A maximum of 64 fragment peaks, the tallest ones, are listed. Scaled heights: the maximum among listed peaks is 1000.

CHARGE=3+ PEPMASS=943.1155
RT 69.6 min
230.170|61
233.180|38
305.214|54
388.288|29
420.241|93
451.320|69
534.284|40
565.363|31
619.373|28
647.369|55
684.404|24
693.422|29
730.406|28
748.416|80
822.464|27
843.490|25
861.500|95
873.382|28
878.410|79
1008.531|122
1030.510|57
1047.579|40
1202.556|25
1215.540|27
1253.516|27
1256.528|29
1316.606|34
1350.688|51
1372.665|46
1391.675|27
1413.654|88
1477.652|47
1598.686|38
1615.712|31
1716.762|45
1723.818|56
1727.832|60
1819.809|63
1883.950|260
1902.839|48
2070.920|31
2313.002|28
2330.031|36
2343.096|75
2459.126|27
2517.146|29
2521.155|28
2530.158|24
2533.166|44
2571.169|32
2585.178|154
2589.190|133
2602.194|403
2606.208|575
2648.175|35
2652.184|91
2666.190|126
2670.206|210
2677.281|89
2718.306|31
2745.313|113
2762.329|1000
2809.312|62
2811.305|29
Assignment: [TMTpro]-DNLTLWTSDM[Oxidation]QGDGEEQNK[TMTpro] with a sodium ion in place of a proton (+21.982 Da) (unlocalised)
Estimated confidence: 90%
Could also be: n/a
Neutral mass: 2826.325 Da
Fragment assignments: y1 451.32; y2 565.36; y3 693.42; y4 822.46; y6 1008.53; y8 1202.56; y10 1477.65; b1 420.24; b2 534.28; b3 647.37; b4 748.42; b5 861.50; b6 1047.58; b9 1350.69; b13 1819.81; y10-CH4SO 1413.65; y12-CH4SO 1615.71; y13-CH4SO 1716.76; y14-CH4SO 1902.84; b4-H2O 730.41; b5-H2O 843.49; b16-CH4SO 2070.92; a3 619.37; tag ion 305.21

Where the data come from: Sample species: Rattus norvegicus. Digestion: trypsin. Mass spectrometer used: Q Exactive HF.